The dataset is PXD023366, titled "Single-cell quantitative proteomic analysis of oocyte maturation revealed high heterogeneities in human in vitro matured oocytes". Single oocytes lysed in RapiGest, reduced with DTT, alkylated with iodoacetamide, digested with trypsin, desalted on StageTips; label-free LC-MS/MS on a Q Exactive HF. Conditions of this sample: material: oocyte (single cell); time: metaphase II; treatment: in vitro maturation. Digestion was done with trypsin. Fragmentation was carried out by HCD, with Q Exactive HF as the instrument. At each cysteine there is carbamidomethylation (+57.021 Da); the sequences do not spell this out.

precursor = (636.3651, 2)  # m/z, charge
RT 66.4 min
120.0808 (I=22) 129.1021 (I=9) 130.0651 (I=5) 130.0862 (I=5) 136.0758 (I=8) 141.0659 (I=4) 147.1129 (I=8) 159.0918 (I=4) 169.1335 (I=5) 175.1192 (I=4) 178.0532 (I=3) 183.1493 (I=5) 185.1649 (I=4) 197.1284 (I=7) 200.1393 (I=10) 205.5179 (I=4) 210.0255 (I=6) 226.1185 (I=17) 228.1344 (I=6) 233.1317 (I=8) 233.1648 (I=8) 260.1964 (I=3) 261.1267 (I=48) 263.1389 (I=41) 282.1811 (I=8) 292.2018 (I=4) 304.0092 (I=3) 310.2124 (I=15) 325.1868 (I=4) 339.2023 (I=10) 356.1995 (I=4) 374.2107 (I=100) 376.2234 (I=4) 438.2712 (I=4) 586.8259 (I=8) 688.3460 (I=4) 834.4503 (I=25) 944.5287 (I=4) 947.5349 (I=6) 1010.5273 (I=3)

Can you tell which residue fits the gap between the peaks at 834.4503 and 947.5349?
For a gap of 113.0846, the match is leucine or isoleucine (L/I), with residue mass 113.0841.

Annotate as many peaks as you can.
147.1129 y1
260.1964 y2
834.4503 y7
947.5349 y8
586.8259 y10++
197.1284 b2
325.1868 b3
438.2712 b4
129.1021 y1-H2O
130.0862 y1-NH3
169.1335 a2
339.2023 internal PQL
688.3460 internal PGFSWI
120.0808 Imm-F
159.0918 Imm-W

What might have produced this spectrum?
VPQLPGFSWIK (99%)

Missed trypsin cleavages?
Missed cleavages: none.